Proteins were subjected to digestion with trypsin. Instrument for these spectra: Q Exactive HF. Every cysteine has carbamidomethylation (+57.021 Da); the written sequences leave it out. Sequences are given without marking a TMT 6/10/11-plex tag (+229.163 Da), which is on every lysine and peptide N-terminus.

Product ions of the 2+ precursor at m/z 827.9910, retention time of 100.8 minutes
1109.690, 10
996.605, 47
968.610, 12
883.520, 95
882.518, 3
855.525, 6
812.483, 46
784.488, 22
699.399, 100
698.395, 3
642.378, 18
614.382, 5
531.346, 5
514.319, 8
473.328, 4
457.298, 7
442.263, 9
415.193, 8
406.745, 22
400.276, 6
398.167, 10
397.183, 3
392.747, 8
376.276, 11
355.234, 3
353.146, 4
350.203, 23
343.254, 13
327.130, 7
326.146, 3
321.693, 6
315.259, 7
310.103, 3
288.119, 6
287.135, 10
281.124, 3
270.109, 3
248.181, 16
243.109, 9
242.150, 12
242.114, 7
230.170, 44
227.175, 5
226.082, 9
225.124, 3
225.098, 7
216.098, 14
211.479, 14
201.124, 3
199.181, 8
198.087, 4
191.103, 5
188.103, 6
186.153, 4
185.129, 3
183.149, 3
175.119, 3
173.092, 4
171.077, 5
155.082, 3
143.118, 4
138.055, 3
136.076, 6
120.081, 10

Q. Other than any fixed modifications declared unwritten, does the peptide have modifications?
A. No modification to report.

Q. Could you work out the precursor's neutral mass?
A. The expression (m/z − 1.00728) × 2 evaluates to 1653.967 Da.

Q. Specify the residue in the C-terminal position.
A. A, alanine.

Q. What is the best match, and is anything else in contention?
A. {"IGGGQGIALIIQNTA": "99%"}

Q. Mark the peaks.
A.
699.399: b6
883.520: b8
996.605: b9
812.483: b7
230.170: intact tag
784.488: a7
642.378: b5
216.098: internal NT
343.254: b1
242.150: internal IQ
968.610: a9
287.135: y3-H2O
1109.690: b10
243.109: internal QN
199.181: internal LI-CO
415.193: y4-H2O
514.319: b4
315.259: a1
457.298: b3
288.119: y3-NH3
855.525: a8
400.276: b2
188.103: internal NT-CO
614.382: a5
191.103: y2
227.175: internal LI
173.092: y2-H2O
198.087: internal NT-H2O
185.129: internal IA
355.234: internal IIQ

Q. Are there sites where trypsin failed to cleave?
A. No missed cleavages.

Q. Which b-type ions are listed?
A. b1, b2, b3, b4, b5, b6, b7, b8, b9 and b10.